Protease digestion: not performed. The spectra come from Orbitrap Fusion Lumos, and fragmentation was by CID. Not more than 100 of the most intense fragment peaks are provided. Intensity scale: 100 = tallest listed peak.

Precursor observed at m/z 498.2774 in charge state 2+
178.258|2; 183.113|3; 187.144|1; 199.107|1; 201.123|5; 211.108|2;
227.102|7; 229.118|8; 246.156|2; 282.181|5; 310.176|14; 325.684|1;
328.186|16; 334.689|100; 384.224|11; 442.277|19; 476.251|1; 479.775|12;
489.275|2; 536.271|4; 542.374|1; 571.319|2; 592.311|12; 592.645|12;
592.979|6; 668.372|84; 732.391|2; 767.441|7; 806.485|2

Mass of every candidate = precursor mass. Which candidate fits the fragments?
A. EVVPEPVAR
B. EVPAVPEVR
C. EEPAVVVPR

Candidate A, EVVPEPVAR.

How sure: very high
Ion assignments: int PE-CO (199.107) | a_2 (201.123) | b_2-H2O (211.108) | int PE (227.102) | b_2 (229.118) | y_2 (246.156) | b_3-H2O (310.176) | y_6-H2O²⁺ (325.684) | b_3 (328.186) | y_6²⁺ (334.689) | y_7²⁺ (384.224) | y_4 (442.277) | parent-H2O²⁺ (489.275) | b_5-H2O (536.271) | y_5 (571.319) | y_6 (668.372) | b_7-H2O (732.391) | y_7 (767.441)